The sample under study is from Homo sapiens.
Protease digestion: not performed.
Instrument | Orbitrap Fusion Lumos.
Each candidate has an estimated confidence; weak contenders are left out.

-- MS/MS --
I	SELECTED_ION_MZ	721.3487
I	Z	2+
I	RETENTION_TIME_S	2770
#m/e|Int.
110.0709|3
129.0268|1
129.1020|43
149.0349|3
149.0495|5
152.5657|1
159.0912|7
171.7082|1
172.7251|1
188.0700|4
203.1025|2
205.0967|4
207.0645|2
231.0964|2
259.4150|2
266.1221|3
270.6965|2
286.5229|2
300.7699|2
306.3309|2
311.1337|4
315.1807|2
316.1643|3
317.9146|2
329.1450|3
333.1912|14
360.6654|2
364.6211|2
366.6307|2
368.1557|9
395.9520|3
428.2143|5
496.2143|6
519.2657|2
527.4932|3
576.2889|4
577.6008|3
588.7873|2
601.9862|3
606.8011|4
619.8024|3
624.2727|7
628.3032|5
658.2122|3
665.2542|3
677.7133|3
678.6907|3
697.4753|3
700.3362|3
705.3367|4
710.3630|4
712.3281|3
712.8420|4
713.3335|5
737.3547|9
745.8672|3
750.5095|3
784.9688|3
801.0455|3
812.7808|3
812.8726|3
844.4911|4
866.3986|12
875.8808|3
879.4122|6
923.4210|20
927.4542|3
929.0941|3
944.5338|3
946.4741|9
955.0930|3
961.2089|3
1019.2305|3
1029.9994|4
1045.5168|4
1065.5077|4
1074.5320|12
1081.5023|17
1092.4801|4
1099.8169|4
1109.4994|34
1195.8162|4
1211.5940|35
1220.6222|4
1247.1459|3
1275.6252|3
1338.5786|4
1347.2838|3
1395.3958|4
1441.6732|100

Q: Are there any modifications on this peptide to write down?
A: Nope.

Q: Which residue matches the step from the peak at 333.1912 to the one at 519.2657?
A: The spacing comes out at 186.0745. That corresponds to tryptophan (W), residue mass 186.0793.

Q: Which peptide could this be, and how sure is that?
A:
  TEHQQLEGWKW 99%

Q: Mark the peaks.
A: 205.0967 (y1) | 333.1912 (y2) | 519.2657 (y3) | 576.2889 (y4) | 705.3367 (y5) | 946.4741 (y7) | 1074.5320 (y8) | 1211.5940 (y9) | 231.0964 (b2) | 368.1557 (b3) | 496.2143 (b4) | 624.2727 (b5) | 737.3547 (b6) | 866.3986 (b7) | 923.4210 (b8) | 1109.4994 (b9) | 315.1807 (y2-H2O) | 316.1643 (y2-NH3) | 360.6654 (b6-NH3²⁺) | 1092.4801 (b9-NH3) | 203.1025 (a2) | 1081.5023 (a9) | 428.2143 (int QLEG) | 110.0709 (imm. H) | 159.0912 (imm. W)